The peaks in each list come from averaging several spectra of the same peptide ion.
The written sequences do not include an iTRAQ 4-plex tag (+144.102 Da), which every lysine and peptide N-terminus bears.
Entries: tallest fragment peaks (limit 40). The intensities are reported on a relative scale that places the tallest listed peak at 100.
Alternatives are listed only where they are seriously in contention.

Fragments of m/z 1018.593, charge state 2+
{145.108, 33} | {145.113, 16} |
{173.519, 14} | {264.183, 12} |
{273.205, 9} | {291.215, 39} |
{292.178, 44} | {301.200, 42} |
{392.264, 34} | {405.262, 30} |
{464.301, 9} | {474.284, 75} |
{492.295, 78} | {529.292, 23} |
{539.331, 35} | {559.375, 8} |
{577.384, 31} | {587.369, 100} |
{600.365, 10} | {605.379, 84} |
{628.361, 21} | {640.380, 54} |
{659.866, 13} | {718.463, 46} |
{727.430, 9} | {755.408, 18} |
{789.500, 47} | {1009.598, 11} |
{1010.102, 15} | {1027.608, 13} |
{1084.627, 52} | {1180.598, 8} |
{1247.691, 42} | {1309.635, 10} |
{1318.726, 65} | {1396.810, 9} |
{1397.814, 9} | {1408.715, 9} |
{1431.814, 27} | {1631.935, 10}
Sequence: FLSLIAYGKDTFTK
Estimated confidence: 99%
Molecular formula: C89[13C]9H154N19[15N]3O24
Calculated monoisotopic mass: 2035.1719 Da
Source protein: Aquaglyceroporin (AQP, Q8II36)
Species: Plasmodium falciparum
Order taken from the database: none
Fragment ions:
* 587.369 = b4-H2O
* 605.379 = b4
* 492.295 = b3
* 474.284 = b3-H2O
* 1318.726 = y9
* 640.380 = y4
* 1084.627 = y7
* 789.500 = b6
* 718.463 = b5
* 292.178 = b1
* 1247.691 = y8
* 291.215 = y1
* 539.331 = y3
* 392.264 = y2
* 145.108 = whole tag
* 577.384 = a4
* 405.262 = b2
* 1431.814 = y10
* 755.408 = y5
* 659.866 = y9++
* 1027.608 = y6
* 264.183 = a1
* 1631.935 = y12
* 1397.814 = b10 13C
* 273.205 = y1-H2O
* 464.301 = a3
* 1396.810 = b10

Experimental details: organism=Plasmodium falciparum. Fragment ions were generated by HCD.